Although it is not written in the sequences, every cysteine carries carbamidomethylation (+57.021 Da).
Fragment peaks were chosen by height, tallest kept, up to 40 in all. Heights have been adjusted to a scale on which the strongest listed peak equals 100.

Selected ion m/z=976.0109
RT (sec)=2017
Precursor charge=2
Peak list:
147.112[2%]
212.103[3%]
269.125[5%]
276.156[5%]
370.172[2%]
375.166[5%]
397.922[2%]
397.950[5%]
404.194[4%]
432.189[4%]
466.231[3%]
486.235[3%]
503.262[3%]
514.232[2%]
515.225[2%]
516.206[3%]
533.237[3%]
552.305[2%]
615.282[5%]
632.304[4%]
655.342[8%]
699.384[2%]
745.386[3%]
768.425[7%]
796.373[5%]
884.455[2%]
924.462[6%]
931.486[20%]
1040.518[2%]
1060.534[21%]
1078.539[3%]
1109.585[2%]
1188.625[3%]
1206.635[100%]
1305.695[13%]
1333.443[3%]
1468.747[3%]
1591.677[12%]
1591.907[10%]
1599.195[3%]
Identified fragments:
y1 147.112
int PN 212.103
int GPN 269.125
y2 276.156
int TGPN 370.172
int PNY 375.166
int GPNY 432.189
b5-17 466.231
y4 552.305
int PGKKED 655.342
b7 745.386
y6 796.373
y7 924.462
y9 1109.585
y10-18 1188.625
y10 1206.635
y11 1305.695
y12 1468.747
Peptide call: ITGPNYVPGKKEDLYEK
Reliability: 0.99
Modifications: none | Elemental formula: C89H139N21O28 | Theoretical neutral mass: 1950.0098 Da | Mass error: -1.3 ppm | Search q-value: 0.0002 | Protein's organism: Schistosoma mansoni

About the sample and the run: Sample source (organism): Schistosoma mansoni. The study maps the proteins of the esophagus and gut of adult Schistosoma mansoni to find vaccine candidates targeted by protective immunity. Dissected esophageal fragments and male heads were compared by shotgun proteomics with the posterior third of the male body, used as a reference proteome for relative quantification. Recorded for this sample: material: esophageal fragment; time: adult, 45 days after mouse infection. Protein digestion was performed with trypsin.